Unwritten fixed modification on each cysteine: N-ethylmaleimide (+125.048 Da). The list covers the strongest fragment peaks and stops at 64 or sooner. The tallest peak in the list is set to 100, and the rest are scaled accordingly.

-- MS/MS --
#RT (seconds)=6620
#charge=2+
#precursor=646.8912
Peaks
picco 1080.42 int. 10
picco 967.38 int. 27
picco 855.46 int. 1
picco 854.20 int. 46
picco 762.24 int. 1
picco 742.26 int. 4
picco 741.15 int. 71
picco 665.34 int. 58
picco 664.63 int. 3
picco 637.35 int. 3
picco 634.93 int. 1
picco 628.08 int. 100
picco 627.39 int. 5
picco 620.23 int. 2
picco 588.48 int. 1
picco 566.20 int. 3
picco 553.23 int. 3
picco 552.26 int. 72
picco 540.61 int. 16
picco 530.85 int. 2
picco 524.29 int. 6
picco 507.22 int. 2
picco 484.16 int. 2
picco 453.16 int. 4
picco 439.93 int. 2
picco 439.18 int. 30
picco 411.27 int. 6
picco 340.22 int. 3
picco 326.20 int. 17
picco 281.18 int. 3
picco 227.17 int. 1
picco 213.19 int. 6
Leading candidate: VLILIIPQCR (prob. 99%)
Formula: C60H105N15O14S
Calculated mass: 1291.7686 Da
Precursor mass error: -0.6 ppm
Bonds covered: 5 of 9
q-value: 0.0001
Protein match: Alcohol dehydrogenase 6A (class V) (Adh6a, E9Q5Z6)
Protein's organism: Mus musculus
Peak identities:
628.08 y4
741.15 y5
854.20 y6
967.38 y7
1080.42 y8
540.61 y8^2
213.19 b2
326.20 b3
439.18 b4
552.26 b5
665.34 b6
411.27 a4
524.29 a5
637.35 a6
553.23 b5 isotope
742.26 y5 isotope

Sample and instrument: The peptides result from digestion with trypsin. MS/MS on Orbitrap Fusion Lumos, fragmentation by CID. Fragments were measured at unit resolution, so match them within 0.5 m/z.